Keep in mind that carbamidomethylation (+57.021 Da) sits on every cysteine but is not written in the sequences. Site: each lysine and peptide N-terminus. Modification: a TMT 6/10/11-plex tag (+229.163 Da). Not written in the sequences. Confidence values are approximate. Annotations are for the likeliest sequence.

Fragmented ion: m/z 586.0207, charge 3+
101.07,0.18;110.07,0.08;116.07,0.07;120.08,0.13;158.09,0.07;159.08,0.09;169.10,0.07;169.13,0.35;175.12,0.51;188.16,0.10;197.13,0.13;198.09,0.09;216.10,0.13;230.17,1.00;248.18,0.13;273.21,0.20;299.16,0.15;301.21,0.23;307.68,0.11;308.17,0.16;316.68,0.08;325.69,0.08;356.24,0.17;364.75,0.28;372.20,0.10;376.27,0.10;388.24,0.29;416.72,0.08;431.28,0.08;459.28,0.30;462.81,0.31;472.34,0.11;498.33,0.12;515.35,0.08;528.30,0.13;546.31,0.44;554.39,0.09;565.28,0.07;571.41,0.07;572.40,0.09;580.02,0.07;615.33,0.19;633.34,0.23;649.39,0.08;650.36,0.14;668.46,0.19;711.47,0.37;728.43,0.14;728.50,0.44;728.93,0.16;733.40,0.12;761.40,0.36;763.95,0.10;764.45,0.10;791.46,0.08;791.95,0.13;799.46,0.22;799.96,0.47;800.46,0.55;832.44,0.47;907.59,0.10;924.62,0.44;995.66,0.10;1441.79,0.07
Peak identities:
| m/z | ion |
|---|---|
| 101.07 | immonium Q |
| 158.09 | y1-NH3 |
| 159.08 | int. SA |
| 169.10 | int. AP |
| 169.13 | int. PV-CO |
| 175.12 | y1 |
| 197.13 | int. PV |
| 198.09 | int. SQ-H2O |
| 216.10 | int. SQ |
| 230.17 | tag ion |
| 273.21 | a1 |
| 301.21 | b1 |
| 356.24 | y4-NH3(2+) |
| 364.75 | y4(2+) |
| 388.24 | b2 |
| 431.28 | a3 |
| 459.28 | b3 |
| 462.81 | y6(2+) |
| 498.33 | y7(2+) |
| 515.35 | y2-NH3 |
| 528.30 | b4-H2O |
| 546.31 | b4 |
| 554.39 | int. PVK |
| 580.02 | p-H2O(3+) |
| 615.33 | b5-H2O |
| 633.34 | b5 |
| 649.39 | y10(2+) |
| 711.47 | y4-NH3 |
| 728.43 | y12(2+) |
| 728.50 | y4 |
| 728.93 | y12(2+) iso1 |
| 733.40 | a6 |
| 761.40 | b6 |
| 832.44 | b7 |
| 907.59 | y6-NH3 |
| 924.62 | y6 |
| 995.66 | y7 |
What it could be:
* ASASSQAPVPVKR, probability 99%
Mods: only the fixed ones | Bond coverage: 9 of 12 | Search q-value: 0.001 | Source protein: Phosphatidylinositol 3,4,5-trisphosphate 5-phosphatase 1 (Inpp5d, Q9ES52) | Neutral mass: 1755.040 Da

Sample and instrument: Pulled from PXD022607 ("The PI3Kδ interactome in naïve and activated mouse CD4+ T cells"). The sample was prepared from Mus musculus. Experimental condition: material: CD4+ T cell blasts; extract: streptavidin affinity purification; mixed: p110δ-AviTag vs control pull-down, unstimulated vs TCR-stimulated. Proteolytic enzyme: trypsin. Fragment spectra were generated by HCD and measured on Q Exactive Plus.